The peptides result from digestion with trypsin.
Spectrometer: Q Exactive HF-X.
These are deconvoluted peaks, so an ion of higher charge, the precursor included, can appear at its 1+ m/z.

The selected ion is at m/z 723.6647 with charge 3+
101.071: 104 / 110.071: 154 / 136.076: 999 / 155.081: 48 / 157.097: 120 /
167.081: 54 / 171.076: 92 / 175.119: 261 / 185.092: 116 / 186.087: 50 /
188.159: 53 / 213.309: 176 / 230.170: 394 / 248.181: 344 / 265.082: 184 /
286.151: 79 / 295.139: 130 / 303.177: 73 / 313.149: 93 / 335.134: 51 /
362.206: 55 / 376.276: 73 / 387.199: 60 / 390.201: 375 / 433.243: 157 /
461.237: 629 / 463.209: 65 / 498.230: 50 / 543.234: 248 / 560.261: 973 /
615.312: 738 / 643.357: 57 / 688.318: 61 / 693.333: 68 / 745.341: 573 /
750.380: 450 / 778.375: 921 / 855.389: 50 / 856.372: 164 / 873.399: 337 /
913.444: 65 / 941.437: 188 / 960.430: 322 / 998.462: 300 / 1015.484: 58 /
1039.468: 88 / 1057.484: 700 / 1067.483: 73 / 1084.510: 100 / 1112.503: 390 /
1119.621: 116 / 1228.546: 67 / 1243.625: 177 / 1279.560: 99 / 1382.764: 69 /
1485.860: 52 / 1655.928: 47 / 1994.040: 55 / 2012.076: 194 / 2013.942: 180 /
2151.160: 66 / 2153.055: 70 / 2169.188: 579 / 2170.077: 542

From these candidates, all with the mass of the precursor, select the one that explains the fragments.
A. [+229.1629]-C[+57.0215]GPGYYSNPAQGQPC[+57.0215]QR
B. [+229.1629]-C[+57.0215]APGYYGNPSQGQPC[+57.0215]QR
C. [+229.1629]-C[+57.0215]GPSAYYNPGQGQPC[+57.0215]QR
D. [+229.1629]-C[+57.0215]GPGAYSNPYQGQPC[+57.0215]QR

Candidate B: [+229.1629]-C[+57.0215]APGYYGNPSQGQPC[+57.0215]QR.

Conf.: 99%
Fragment assignments:
  101.071 immonium Q
  136.076 immonium Y
  155.081 PG internal
  157.097 PS-CO internal
  167.081 PS-H2O internal
  175.119 y1
  185.092 PS internal
  186.087 QG internal
  230.170 whole tag
  286.151 y2-NH3
  295.139 PSQ-H2O internal
  303.177 y2
  313.149 PSQ internal
  335.134 YGN internal
  362.206 a1
  390.201 b1
  433.243 a2
  461.237 b2
  463.209 y3
  498.230 PSQGQ internal
  543.234 y4-NH3
  560.261 y4
  615.312 b4
  688.318 y5
  745.341 y6
  750.380 a5
  778.375 b5
  856.372 y7-NH3
  873.399 y7
  913.444 a6
  941.437 b6
  960.430 y8
  998.462 b7
  1039.468 y9-H2O
  1057.484 y9
  1084.510 a8
  1112.503 b8
  1228.546 y11
  1279.560 b10-NH3